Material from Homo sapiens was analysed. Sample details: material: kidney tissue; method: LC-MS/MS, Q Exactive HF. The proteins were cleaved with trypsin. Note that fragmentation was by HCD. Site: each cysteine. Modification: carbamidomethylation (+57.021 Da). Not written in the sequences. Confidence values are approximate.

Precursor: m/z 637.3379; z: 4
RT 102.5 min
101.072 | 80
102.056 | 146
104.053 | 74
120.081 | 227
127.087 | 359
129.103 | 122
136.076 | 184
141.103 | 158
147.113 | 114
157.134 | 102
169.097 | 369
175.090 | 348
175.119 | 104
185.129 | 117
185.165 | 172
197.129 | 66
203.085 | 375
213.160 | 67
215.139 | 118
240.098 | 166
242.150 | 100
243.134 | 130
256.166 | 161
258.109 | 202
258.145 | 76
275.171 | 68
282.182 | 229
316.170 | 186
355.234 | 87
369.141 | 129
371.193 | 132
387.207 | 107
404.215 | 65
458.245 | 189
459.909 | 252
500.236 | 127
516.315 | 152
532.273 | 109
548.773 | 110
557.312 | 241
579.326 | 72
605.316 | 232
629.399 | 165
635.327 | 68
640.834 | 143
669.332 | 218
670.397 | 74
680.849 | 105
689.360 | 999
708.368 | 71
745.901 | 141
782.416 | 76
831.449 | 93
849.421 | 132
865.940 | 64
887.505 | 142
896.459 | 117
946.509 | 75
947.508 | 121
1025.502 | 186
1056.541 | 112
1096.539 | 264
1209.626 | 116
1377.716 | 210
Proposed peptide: AMLAAVLEQELPALAENLHQEQK
Estimated probability: 0.99
Mods: none | Calculated monoisotopic mass: 2545.3210 Da | Error: +0.6 ppm | Intensity explained: 79% | Backbone bonds with an ion: 19 of 22 | Protein match: Mitogen-activated protein kinase kinase kinase 6 (MAP3K6, O95382) | Protein positions: 1002-1024 | Order not fixed by the main ion series: A1-M2, E8-E10
What each peak is: {"y1 +K": 147.113, "y2 +Q": 275.171, "y3 +E": 404.215, "y4 +Q": 532.273, "y5 +H": 669.332, "y6 +L": 782.416, "y7 +N": 896.459, "y8 +E": 1025.502, "y9 +A": 1096.539, "y9^2": 548.773, "y10 +L": 1209.626, "y10^2": 605.316, "y11^2 +A": 640.834, "y12 +P": 1377.716, "y12^2": 689.360, "y12^3": 459.909, "y13^2 +L": 745.901, "b2 +AM": 203.085, "b3 +L": 316.170, "b4 +A": 387.207, "b5 +A": 458.245, "b6 +V": 557.312, "b7 +L": 670.397, "b10 +EQE": 1056.541, "y1-18": 129.103, "y2-17": 258.145, "y12-17^2": 680.849, "y15-17^2": 865.940, "a2": 175.090, "int(PA-28)": 141.103, "int(LA-28)": 157.134, "int(PA)": 169.097, "int(LA)": 185.129, "int(VL-28)": 185.165, "int(VL)": 213.160, "int(LE-28)": 215.139, "int(EQ-18)": 240.098, "int(AAV)": 242.150, "int(LE)": 243.134, "int(LAA)": 256.166, "int(EQ)": 258.109, "int(LPA)": 282.182, "int(LAAV)": 355.234, "int(LEQ)": 371.193, "int(LEQE)": 500.236, "imm(Q)": 101.072, "imm(E)": 102.056, "imm(M)": 104.053}